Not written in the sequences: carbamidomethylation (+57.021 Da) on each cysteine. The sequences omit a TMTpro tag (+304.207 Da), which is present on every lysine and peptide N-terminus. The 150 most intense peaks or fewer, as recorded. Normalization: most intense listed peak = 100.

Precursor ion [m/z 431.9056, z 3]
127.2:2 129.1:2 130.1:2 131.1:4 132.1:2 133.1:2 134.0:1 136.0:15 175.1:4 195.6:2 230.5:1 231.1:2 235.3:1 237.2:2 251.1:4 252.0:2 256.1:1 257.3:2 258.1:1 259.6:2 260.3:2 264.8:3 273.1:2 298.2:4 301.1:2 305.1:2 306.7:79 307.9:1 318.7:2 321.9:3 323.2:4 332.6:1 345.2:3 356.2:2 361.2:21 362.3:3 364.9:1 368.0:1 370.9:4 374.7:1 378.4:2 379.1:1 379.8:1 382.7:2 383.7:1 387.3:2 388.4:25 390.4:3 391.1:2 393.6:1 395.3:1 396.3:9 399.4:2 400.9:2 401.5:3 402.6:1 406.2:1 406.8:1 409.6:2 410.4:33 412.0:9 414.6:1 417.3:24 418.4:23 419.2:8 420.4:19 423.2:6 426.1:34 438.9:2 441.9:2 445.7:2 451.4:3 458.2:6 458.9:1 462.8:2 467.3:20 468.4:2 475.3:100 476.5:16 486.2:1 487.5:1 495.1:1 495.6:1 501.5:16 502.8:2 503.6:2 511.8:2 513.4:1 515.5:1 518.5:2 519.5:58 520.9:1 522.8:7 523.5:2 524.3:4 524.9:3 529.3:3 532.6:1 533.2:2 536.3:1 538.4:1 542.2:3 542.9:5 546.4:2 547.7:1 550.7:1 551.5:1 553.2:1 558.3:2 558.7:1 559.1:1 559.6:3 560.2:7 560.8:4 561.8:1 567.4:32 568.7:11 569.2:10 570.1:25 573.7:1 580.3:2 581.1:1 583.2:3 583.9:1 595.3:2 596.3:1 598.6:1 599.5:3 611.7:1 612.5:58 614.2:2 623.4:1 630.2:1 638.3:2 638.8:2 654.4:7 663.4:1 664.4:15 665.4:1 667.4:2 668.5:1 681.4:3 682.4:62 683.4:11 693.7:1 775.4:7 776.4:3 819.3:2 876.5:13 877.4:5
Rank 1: ITYHNWR (confidence 99%)
Calculated mass: 1292.6950 Da
Matched intensity: 58%
Residues the ladder does not order: W6-R7
Fragment ions: y2 (361.2); y3 (475.3); y4 (612.5); y4^2 (306.7); y5 (775.4); y5^2 (388.4); y6 (876.5); b2 (519.5); b3 (682.4); b4^2 (410.4); b5^2 (467.3); b3-18 (664.4); a1 (390.4); a3 (654.4); prec-18^3 (426.1); imm Y (136.0); y2 M+1 (362.3); y3 M+1 (476.5); b3-18 M+1 (665.4); b3 M+1 (683.4); y5 M+1 (776.4); y6 M+1 (877.4)

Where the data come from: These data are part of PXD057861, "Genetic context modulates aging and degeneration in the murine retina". This sample is of Mus musculus origin. Sample conditions: material: retina; mixed conditions: nine mouse strains at 4, 12 and 18 months, both sexes, plus pooled carrier channel. Digestion: trypsin. The fragmentation method was CID, and the measurements were made on Orbitrap Eclipse. Low-resolution MS/MS; allow 0.5 m/z on fragment masses.